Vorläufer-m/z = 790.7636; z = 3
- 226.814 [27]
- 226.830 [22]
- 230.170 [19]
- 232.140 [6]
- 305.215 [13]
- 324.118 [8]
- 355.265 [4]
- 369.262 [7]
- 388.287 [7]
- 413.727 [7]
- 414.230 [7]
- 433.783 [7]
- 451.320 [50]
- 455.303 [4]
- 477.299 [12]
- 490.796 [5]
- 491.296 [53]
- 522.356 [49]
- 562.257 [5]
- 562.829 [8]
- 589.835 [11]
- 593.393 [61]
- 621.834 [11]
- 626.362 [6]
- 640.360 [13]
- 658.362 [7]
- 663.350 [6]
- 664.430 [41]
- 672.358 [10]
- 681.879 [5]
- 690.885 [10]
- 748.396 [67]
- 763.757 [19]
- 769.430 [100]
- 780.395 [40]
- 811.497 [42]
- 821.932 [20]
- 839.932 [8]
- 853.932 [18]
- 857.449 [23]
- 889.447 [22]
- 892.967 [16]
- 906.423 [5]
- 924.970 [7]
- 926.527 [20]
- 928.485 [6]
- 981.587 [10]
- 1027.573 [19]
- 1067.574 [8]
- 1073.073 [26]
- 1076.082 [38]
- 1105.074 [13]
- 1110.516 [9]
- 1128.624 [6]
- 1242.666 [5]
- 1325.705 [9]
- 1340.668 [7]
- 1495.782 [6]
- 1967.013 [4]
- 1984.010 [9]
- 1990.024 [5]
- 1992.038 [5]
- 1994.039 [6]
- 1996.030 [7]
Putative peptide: (tmtpro)-K(tmtpro)EDM(ox)NTTDFAAAK(tmtpro)
Confidence in the match: 99%
Close rivals: -
PTMs: a TMTpro tag on the N-terminus, a TMTpro tag on K1, oxidation on M4 and a TMTpro tag on K13; Chemical formula: C84[13C]21H171N19[15N]6O33S; Error: -1.2 ppm; Intensity explained: 55%; Backbone bonds with an ion: 12 of 12; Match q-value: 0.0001; Source protein: Uncharacterized protein (Bd2030, Q6MLI0); Location: 241-253; Neutral mass: 2369.269 Da; Order not shown by the fragments: none
Annotation: whole tag = 305.215, b(1)++ = 369.262, b(2)++ = 433.783, y(1) = 451.320, b(3)++ = 491.296, y(2) = 522.356, y(3) = 593.393, b(5)++ = 621.834, b(6)-H2O++ = 663.350, y(4) = 664.430, b(6)++ = 672.358, parent-CH4SO+++ = 769.430, b(8)++ = 780.395, y(5) = 811.497, b(9)++ = 853.932, b(10)++ = 889.447, b(11)++ = 924.970, y(6) = 926.527, b(3) = 981.587, y(7) = 1027.573, b(4) = 1128.624, b(5) = 1242.666, b(6)-H2O = 1325.705, b(8)-CH4SO = 1495.782

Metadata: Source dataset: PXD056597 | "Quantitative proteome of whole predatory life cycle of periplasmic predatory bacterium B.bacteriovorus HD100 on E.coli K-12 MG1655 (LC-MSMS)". The sample derives from Bdellovibrio bacteriovorus HD100. Conditions of this sample: strain: HD100 and K-12 MG1655; material: cell pellet; genotype: wild type; medium: Ca/HEPES buffer. Cleaved with trypsin. Recorded on Orbitrap Fusion Lumos.